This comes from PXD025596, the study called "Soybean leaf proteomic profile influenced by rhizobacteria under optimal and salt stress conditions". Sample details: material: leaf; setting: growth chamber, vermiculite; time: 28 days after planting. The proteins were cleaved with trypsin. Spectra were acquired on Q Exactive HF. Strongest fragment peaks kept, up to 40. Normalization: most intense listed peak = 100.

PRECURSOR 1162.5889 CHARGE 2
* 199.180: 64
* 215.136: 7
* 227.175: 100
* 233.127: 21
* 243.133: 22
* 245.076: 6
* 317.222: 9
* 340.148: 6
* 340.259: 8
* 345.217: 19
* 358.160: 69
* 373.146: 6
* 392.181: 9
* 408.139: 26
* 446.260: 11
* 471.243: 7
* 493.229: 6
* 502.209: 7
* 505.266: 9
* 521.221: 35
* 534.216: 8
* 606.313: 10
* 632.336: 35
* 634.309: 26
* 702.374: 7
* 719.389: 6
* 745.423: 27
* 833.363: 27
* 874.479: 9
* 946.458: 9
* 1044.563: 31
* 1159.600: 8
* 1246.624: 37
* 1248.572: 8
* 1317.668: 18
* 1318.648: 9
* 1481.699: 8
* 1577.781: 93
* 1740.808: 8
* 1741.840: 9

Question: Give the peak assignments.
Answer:
446.260  y4
632.336  y5 +W
745.423  y6 +I
1044.563  y9 +GLE
1159.600  y10 +D
1246.624  y11 +S
1317.668  y12 +A
1577.781  y14 +PY
227.175  b2 +LL
340.259  b3 +I
199.180  a2
215.136  IE-CO internal
243.133  IE internal
245.076  ED internal
340.148  IED-H2O internal
358.160  IED internal
408.139  EDY internal
471.243  LIED internal
521.221  IEDY internal
534.216  PYASD internal

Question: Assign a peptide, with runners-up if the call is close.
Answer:
* LLIEDYPYASDGLEIWDAIK (high)